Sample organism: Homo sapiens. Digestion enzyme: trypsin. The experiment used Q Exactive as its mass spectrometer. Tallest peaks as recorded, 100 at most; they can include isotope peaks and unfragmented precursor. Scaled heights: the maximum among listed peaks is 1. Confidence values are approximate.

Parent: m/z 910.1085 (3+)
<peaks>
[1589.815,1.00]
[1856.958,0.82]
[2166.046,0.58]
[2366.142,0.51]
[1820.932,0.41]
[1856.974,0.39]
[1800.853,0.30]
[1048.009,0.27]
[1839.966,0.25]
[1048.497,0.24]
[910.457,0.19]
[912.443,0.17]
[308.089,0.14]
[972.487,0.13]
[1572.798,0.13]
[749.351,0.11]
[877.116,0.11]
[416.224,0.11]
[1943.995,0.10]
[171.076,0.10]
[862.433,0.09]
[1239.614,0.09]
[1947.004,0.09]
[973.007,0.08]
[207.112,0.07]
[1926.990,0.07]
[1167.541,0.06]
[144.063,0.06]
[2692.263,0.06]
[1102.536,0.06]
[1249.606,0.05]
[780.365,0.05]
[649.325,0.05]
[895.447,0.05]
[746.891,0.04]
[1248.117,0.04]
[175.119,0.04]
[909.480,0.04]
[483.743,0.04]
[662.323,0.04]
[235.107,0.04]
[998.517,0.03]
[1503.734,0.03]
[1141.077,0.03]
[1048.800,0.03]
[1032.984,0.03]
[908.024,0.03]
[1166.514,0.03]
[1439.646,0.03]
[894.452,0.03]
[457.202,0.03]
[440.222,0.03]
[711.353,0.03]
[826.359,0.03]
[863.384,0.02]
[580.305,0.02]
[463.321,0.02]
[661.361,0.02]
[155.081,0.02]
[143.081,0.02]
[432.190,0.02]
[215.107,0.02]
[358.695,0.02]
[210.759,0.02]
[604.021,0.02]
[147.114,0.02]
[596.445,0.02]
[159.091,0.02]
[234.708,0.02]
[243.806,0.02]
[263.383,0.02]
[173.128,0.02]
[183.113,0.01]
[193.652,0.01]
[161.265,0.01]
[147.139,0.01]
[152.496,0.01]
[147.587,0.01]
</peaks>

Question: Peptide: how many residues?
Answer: The peptide is 26 residues long.

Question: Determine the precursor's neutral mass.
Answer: By the relation M = (m/z − 1.00728) × 3, M is 2727.304 Da.

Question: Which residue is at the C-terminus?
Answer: R = arginine.

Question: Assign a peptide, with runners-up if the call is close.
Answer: SFQSLAC(triox)SPGLPAADRLSYSGRPGSR, probability 0.90

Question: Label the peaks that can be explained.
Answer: internal AA (143.081), internal PG (155.081), y1 (175.119), a2 (207.112), b2 (235.107), y7^2 (358.695), y4 (416.224), b4-18 (432.190), y8^2 (440.222), y9^2 (483.743), y13^2 (711.353), y14^2 (746.891), y8-17 (862.433), y19^2 (972.487), y20^2 (1048.009), y15-17 (1572.798), y15 (1589.815), y18-17 (1839.966), y18 (1856.974), y19-17 (1926.990), y19 (1943.995), y21 (2166.046), y23 (2366.142)

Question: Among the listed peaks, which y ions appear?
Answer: y1, y4, y7, y8, y9, y13, y14, y15, y18, y19, y20, y21 and y23.

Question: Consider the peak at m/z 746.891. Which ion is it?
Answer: The peak at m/z 746.891 is y14^2: the last 14 residues (AADRLSYSGRPGSR), charge 2+.

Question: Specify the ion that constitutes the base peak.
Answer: What appears at m/z 1589.815 is y15, namely the last 15 residues (PAADRLSYSGRPGSR), charge 1+.

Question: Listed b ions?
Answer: b2.